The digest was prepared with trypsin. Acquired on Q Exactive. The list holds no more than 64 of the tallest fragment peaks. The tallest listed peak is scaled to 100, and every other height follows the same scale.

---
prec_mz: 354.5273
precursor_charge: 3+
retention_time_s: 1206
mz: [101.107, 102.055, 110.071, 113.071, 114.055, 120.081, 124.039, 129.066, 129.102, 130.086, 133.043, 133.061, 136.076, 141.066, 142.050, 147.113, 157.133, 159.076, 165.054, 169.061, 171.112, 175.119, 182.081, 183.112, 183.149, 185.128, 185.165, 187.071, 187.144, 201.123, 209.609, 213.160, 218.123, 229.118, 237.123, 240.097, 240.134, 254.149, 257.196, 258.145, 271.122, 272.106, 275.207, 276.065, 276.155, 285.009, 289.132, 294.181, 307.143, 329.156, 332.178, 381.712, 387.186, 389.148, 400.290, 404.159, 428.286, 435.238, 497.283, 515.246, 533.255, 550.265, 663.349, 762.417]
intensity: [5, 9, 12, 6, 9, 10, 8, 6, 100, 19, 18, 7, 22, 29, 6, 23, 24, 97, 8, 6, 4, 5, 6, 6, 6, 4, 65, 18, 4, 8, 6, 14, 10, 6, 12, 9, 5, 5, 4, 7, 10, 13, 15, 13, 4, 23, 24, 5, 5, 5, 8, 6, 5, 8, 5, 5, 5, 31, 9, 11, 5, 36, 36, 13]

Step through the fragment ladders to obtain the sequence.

Precursor m/z 354.5273 at 3+ works out to 1060.560 Da neutral mass.

Series: y; read from: C-terminus; start: water plus a proton (19.018):
y1 147.113: +128.095 = K
y2 275.207: +128.094 = K
y3 435.238: +160.031 = C(+57.02)
y4 550.265: +115.027 = D
y5 663.349: +113.084 = L/I
y6 762.417: +99.068 = V
Taking the last y ion from MH+ leaves 299.15 = perhaps L/I + W (order unknown)

These singly charged ions give only part of the sequence: (299.15 Da)VLDC(cam)KK. L = Leu or Ile.

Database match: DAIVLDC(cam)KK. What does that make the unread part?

299.15 Da is DAI, whose residues add up to 299.148.
Calculated mass 1060.559 Da; observed 1060.560 Da.

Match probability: 99%
What each peak is: 101.11 imm K; 129.10 y1-H2O; 130.09 y1-NH3; 133.04 imm C(cam); 147.11 y1; 159.08 a2; 169.06 b2-H2O; 187.07 b2; 209.61 y3-NH3 2+; 218.12 y3 2+; 257.20 y2-H2O; 275.21 y2; 332.18 y5 2+; 381.71 y6 2+; 389.15 internal LDC(cam); 404.16 internal DC(cam)K; 435.24 y3; 550.27 y4; 663.35 y5; 762.42 y6